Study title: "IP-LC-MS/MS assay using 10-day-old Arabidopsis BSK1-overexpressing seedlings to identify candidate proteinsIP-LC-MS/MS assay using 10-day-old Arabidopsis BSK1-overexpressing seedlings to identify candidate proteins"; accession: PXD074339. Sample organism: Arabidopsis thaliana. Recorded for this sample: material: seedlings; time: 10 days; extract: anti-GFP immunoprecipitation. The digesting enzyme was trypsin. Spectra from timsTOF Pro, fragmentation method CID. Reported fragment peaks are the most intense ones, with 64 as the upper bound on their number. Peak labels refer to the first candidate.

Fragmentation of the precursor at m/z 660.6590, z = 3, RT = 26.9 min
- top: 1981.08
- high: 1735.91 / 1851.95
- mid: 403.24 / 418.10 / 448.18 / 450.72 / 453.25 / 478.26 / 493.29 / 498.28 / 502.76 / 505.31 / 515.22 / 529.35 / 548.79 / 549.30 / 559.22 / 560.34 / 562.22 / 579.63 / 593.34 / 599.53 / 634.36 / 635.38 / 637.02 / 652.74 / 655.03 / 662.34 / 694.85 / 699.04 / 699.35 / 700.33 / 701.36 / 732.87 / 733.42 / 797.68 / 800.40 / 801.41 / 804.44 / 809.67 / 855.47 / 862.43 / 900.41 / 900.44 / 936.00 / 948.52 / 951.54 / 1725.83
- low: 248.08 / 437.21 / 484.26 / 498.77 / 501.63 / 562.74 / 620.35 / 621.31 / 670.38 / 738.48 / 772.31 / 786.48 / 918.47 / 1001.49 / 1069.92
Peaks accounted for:
mz,ion
505.31,y4
634.36,y5
733.42,y6
804.44,y7
951.54,y8
700.33,b6
900.41,b8
515.22,b9²⁺
Sequence: [Carbamidomethyl]-AKDEQAAEEFAVETTKR - long shot, 20% or AK[Carbamidomethyl]DEQAAEEFAVETTKR - long shot, 10% or other - likely, 70%
Measured neutral mass: 1978.955 Da